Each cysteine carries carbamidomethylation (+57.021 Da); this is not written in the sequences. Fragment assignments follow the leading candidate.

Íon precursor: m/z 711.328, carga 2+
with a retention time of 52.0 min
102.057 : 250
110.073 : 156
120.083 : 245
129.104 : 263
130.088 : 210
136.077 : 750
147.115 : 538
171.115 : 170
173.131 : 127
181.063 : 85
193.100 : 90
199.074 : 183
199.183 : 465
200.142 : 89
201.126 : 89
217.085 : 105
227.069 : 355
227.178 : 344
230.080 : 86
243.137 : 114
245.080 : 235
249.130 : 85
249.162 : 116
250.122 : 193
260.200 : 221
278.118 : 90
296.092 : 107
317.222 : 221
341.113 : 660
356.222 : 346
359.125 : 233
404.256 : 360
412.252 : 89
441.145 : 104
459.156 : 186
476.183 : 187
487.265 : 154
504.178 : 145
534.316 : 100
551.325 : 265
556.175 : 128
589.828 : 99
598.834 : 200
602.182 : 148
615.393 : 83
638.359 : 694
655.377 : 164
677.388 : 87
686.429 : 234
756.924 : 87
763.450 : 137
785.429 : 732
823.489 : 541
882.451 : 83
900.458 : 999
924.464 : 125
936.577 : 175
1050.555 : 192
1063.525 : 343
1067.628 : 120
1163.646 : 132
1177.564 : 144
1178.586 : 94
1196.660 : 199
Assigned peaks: {"y1 +K": 147.115, "y2 +L": 260.200, "y3 +G": 317.222, "y4 +S": 404.256, "y5 +F": 551.325, "y6 +S": 638.359, "y7 +F": 785.429, "y8 +D": 900.458, "y9 +Y": 1063.525, "y10 +N": 1177.564, "b2 +ED": 245.080, "b3 +N": 359.125, "y1-H2O": 129.104, "y1-NH3": 130.088, "y8-H2O": 882.451, "b2-H2O": 227.069, "b3-H2O": 341.113, "b4-H2O": 504.178, "a1": 102.057, "a2": 217.085, "internal GL": 171.115, "internal DN": 230.080, "internal NY-CO": 250.122, "internal NY": 278.118, "immonium F": 120.083, "immonium Y": 136.077}
Sequence: EDNYDFSFSGLK (99%)
Monoisotopic mass: 1420.6147 Da
Bonds covered: 10 of 11
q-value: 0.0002
Precursor neutral mass: 1420.641 Da
Stretches of unproven order: E1-D2
Apparently also in the isolation window: LLEMIHAQNLLK/2 at m/z 711.92, with b2 227.178, b3 356.222, b4 487.265, y5 615.393, y6 686.429, y7 823.489, y8 936.577, b9 1050.555, b10 1163.646, y10 1196.660

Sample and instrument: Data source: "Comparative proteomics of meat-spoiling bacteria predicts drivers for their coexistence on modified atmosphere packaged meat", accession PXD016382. enzyme=trypsin. Acquired on Q Exactive HF-X with HCD.